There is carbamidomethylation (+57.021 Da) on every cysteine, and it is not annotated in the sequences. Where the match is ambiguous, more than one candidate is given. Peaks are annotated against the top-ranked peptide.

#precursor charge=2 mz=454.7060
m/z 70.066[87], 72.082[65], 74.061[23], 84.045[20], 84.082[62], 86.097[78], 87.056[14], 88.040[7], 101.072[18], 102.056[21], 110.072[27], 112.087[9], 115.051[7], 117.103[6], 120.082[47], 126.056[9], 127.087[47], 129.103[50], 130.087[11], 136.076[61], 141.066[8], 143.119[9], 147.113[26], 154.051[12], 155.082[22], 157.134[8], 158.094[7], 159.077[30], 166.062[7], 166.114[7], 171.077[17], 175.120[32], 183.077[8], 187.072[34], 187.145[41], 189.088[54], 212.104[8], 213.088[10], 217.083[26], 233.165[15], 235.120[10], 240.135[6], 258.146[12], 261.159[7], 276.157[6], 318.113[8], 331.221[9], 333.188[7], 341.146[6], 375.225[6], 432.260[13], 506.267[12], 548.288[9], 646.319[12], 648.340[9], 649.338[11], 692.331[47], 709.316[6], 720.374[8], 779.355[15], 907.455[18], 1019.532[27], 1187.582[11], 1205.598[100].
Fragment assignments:
147.11: y1 +K
276.16: y2 +E
375.23: y3 +V
506.27: y4 +M
692.33: y6 +AD
217.08: b2 +SE
129.10: y1-H2O
130.09: y1-NH3
258.15: y2-H2O
189.09: a2
72.08: immonium V
84.05: immonium E-H2O
84.08: immonium K-NH3
88.04: immonium D
102.06: immonium E
Candidates:
1. SEADMVEK, probability 99%
PTMs: none
Formula: C36H61N9O16S
Theoretical neutral mass: 907.3957 Da
Precursor error: +1.9 ppm
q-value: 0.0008
From protein: Sugar kinase (HWQ14_03745, A0A7H8UAC2)
Measured neutral mass: 907.397 Da
Order taken from the database: S1-E2, A3-D4

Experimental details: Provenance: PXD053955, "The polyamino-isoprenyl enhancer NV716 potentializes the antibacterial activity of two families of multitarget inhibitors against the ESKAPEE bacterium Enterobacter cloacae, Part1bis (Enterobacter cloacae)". The biological material was derived from Enterobacter cloacae. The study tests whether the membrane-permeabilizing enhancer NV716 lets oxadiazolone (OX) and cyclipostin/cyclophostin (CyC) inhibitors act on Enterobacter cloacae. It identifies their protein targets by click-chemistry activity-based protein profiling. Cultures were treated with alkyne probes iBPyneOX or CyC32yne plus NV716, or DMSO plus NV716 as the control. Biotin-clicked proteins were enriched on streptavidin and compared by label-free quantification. Recorded for this sample: strain: ATCC 23355; material: cell lysate; extract: streptavidin enrichment of click-labelled proteins. Cleavage enzyme: trypsin. Note that the instrument was Q Exactive Plus. Fragment peaks have been charge-reduced to 1+ wherever their charge could be determined.